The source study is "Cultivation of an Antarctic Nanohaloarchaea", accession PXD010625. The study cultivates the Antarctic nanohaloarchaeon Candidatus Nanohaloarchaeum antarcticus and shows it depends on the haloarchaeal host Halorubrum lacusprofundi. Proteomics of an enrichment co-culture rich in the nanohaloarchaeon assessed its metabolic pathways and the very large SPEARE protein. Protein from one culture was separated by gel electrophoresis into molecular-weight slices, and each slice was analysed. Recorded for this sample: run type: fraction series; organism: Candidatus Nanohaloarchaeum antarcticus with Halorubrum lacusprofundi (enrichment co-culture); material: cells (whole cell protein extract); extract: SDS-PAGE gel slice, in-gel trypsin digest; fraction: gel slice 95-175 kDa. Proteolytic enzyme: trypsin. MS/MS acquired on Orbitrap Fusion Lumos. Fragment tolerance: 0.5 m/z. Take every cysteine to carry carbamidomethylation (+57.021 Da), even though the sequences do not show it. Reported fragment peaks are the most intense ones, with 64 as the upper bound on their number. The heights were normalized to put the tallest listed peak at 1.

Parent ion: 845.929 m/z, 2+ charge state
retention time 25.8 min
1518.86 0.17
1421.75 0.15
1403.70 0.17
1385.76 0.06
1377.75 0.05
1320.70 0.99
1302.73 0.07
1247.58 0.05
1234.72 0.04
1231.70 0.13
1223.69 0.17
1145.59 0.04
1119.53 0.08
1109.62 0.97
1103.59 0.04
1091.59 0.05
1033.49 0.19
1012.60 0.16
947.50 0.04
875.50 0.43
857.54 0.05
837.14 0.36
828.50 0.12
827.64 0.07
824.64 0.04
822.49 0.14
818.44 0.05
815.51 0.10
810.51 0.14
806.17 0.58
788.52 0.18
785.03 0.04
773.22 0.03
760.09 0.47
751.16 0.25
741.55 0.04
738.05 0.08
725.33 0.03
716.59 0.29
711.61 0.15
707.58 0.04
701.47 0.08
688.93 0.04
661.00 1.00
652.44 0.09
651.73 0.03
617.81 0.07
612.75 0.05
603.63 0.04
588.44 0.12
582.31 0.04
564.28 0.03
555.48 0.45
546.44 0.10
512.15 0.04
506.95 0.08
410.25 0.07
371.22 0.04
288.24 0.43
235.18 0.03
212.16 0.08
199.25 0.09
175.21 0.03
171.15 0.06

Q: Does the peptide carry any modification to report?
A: None.

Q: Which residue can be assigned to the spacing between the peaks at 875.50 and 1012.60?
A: The peaks are 137.10 apart, matching histidine (H) with residue mass 137.06.

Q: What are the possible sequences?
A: {"ATPTPNPHSSLGAGDLR": "99%"}

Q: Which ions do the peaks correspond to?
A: y1 175.21; y2 288.24; b4 371.22; y10(2+) 506.95; y11-H2O(2+) 546.44; y11(2+) 555.48; b6-H2O 564.28; b6 582.31; y6 588.44; y13(2+) 661.00; y7 701.47; y14(2+) 711.61; y15-H2O(2+) 751.16; y15(2+) 760.09; y8 788.52; y16(2+) 810.51; parent-H2O(2+) 837.14; y9-H2O 857.54; y9 875.50; y10 1012.60; y11-H2O 1091.59; b11 1103.59; y11 1109.62; y12 1223.69; b13 1231.70; y13-H2O 1302.73; y13 1320.70; b15-H2O 1385.76; b15 1403.70; y14 1421.75; y15 1518.86

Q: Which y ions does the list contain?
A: y1, y2, y6, y7, y8, y9, y10, y11, y12, y13, y14, y15 and y16.

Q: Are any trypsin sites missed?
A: The peptide contains none.

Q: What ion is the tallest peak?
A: The signal at m/z 661.00 is annotated y13(2+): the last 13 residues (PNPHSSLGAGDLR), charge 2+.

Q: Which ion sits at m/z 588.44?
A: m/z 588.44: y6, the last 6 residues (GAGDLR), charge 1+.